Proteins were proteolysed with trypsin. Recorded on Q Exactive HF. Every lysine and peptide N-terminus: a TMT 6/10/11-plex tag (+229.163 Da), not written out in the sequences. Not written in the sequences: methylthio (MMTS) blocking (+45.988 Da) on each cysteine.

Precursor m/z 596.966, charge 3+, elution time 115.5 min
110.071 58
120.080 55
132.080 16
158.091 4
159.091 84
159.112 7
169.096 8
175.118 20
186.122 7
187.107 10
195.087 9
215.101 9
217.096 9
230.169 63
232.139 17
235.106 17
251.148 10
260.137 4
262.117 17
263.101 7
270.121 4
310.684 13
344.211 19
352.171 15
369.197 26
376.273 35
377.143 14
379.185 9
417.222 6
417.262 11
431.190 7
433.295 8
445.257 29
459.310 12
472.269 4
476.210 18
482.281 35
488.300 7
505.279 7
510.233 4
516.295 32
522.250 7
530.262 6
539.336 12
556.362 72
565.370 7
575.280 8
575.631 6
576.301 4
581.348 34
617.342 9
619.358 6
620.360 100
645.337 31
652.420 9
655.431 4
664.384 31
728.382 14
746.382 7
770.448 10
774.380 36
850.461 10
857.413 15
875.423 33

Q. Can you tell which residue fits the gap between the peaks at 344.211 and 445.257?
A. Between the peaks lies a gap of 101.046, matching threonine (T), for which the residue mass is 101.048.

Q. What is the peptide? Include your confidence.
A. NTAEETWM[+15.9949]VIHGR
Confidence in the match: 99%
Next best: none in contention

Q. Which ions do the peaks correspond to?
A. imm(W) at 159.09; whole tag at 230.17; imm(H) at 110.07; b5 at 774.38; y4 at 482.28; y5 at 581.35; b6 at 875.42; b3 at 516.30; y6-CH4SO at 664.38; b4 at 645.34; b2 at 445.26; y3 at 369.20; y1 at 175.12; b1 at 344.21; y2 at 232.14; y3-NH3 at 352.17; b6-H2O at 857.41; y6 at 728.38; a2 at 417.26; y7-CH4SO at 850.46; IH internal at 251.15; a4 at 617.34; HG internal at 195.09; a3 at 488.30; a5 at 746.38; precursor-CH4SO^3+ at 575.63; y1-NH3 at 158.09

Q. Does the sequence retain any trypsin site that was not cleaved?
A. Zero.

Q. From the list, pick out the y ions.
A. y1, y2, y3, y4, y5 and y6.

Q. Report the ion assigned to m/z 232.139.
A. m/z 232.139 is identified as y2, representing the last 2 residues (GR), charge 1+.